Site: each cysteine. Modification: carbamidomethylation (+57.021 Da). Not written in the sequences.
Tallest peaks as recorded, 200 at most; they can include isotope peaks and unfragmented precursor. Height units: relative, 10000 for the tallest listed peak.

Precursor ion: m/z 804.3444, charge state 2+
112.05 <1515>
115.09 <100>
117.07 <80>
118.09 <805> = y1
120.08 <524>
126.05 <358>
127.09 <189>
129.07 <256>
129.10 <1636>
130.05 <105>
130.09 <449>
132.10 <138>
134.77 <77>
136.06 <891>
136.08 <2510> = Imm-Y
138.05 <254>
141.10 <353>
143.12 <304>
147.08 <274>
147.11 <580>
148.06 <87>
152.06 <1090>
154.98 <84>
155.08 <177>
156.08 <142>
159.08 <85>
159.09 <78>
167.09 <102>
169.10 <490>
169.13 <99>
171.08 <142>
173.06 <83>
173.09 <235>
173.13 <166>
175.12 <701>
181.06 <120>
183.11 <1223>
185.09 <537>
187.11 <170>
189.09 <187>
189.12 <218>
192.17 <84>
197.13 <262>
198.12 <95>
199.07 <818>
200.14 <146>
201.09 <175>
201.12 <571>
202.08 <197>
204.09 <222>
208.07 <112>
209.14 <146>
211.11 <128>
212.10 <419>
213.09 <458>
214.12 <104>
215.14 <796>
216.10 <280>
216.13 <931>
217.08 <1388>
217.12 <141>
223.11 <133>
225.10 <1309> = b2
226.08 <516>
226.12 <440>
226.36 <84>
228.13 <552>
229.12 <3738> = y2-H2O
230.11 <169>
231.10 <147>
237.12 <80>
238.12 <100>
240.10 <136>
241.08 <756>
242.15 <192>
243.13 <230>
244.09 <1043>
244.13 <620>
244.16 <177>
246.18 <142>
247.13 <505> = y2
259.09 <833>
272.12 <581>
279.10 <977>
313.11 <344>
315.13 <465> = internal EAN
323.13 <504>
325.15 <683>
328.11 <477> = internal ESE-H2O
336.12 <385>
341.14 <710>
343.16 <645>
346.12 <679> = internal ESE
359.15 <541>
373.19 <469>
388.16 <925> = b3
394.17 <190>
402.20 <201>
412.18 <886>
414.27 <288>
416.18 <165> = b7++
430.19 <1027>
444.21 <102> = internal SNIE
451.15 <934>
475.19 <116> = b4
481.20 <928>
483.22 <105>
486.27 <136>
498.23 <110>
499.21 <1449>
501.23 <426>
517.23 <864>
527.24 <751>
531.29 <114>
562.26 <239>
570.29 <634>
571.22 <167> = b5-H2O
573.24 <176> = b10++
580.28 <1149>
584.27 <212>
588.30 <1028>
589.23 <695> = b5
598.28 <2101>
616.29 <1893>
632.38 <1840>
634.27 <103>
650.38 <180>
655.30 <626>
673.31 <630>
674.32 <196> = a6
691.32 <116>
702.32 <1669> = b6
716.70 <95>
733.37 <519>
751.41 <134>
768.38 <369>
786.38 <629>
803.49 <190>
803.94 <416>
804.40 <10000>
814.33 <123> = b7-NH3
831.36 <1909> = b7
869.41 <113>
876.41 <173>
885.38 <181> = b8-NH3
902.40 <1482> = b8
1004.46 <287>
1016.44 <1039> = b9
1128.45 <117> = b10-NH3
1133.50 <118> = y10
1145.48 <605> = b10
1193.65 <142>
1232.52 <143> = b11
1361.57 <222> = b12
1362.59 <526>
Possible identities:
1) SHYSNIEANESEEV (prob. 99%)
Modified residues: none | Precursor mass error: -0.3 ppm | Matched intensity: 24% | Protein match: Calpain small subunit 1 (Capns1, O88456) | Location: 85-98 | Order taken from the database: S1-H2

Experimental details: The sample was sourced from Mus musculus. Recorded for this sample: strain: NOD; material: pancreatic islets. Proteins were subjected to digestion with trypsin. Data were collected on timsTOF. Peaks come from MaxQuant's processed lists, in which most multiply charged fragments are given as 1+.